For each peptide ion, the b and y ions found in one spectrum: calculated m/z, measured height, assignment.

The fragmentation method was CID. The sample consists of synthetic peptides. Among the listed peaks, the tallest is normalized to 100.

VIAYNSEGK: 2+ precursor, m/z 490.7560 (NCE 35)
	[204.134, 1] <y2>
	[213.160, 30] <b2>
	[284.197, 6] <b3>
	[333.177, 1] <y3>
	[384.680, 1] <y7++>
	[420.209, 2] <y4>
	[441.222, 3] <y8++>
	[447.260, 2] <b4>
	[534.252, 6] <y5>
	[697.315, 17] <y6>
	[768.352, 100] <y7>
	[777.378, 2] <b7>
	[881.436, 3] <y8>

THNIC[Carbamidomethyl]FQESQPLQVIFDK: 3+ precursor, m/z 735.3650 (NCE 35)
	[239.114, 1] <b2>
	[262.140, 2] <y2>
	[409.208, 13] <y3>
	[451.203, 3] <b7++>
	[466.241, 5] <b4>
	[480.282, 38] <y8++>
	[515.724, 16] <b8++>
	[522.292, 11] <y4>
	[544.311, 3] <y9++>
	[559.240, 11] <b9++>
	[587.827, 3] <y10++>
	[621.361, 8] <y5>
	[623.269, 60] <b10++>
	[626.271, 7] <b5>
	[652.348, 2] <y11++>
	[671.796, 3] <b11++>
	[716.378, 4] <y12++>
	[749.419, 6] <y6>
	[773.340, 8] <b6>
	[789.912, 4] <y13++>
	[792.367, 8] <b13++>
	[841.901, 17] <b14++>
	[862.503, 3] <y7>
	[869.927, 3] <y14++>
	[898.443, 22] <b15++>
	[901.398, 9] <b7>
	[959.556, 100] <y8>
	[971.978, 5] <b16++>
	[1029.491, 4] <b17++>
	[1030.441, 12] <b8>
	[1087.615, 7] <y9>
	[1117.473, 3] <b9>
	[1174.647, 5] <y10>
	[1245.532, 13] <b10>
	[1303.689, 2] <y11>

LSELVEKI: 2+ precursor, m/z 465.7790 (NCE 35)
	[201.123, 14] <b2>
	[260.197, 11] <y2>
	[330.166, 11] <b3>
	[389.239, 22] <y3>
	[400.232, 100] <b7++>
	[409.237, 8] <y7++>
	[443.250, 28] <b4>
	[488.308, 42] <y4>
	[542.318, 22] <b5>
	[601.392, 25] <y5>
	[671.361, 22] <b6>
	[730.435, 44] <y6>
	[799.456, 69] <b7>
	[817.467, 14] <y7>

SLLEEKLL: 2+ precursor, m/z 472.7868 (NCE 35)
	[201.123, 46] <b2>
	[245.186, 8] <y2>
	[314.207, 23] <b3>
	[350.697, 2] <b6++>
	[373.281, 49] <y3>
	[407.239, 12] <b7++>
	[429.271, 33] <y7++>
	[443.250, 13] <b4>
	[502.324, 20] <y4>
	[572.293, 5] <b5>
	[631.366, 46] <y5>
	[700.388, 13] <b6>
	[744.450, 100] <y6>
	[813.472, 61] <b7>

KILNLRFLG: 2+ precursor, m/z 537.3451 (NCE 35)
	[242.186, 5] <b2>
	[355.270, 5] <b3>
	[369.753, 2] <b6++>
	[416.756, 1] <y7++>
	[443.287, 9] <b7++>
	[469.313, 1] <b4>
	[473.298, 1] <y8++>
	[492.293, 16] <y4>
	[499.829, 40] <b8++>
	[582.397, 3] <b5>
	[605.377, 13] <y5>
	[719.420, 33] <y6>
	[738.498, 5] <b6>
	[832.504, 100] <y7>
	[885.567, 3] <b7>
	[945.588, 46] <y8>

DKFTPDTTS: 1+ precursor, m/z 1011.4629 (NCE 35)
	[391.198, 3] <b3>
	[492.245, 28] <b4>
	[520.225, 100] <y5>
	[589.298, 4] <b5>
	[621.273, 36] <y6>
	[704.325, 43] <b6>
	[768.341, 13] <y7>
	[805.373, 22] <b7>
	[896.436, 36] <y8>
	[906.420, 49] <b8>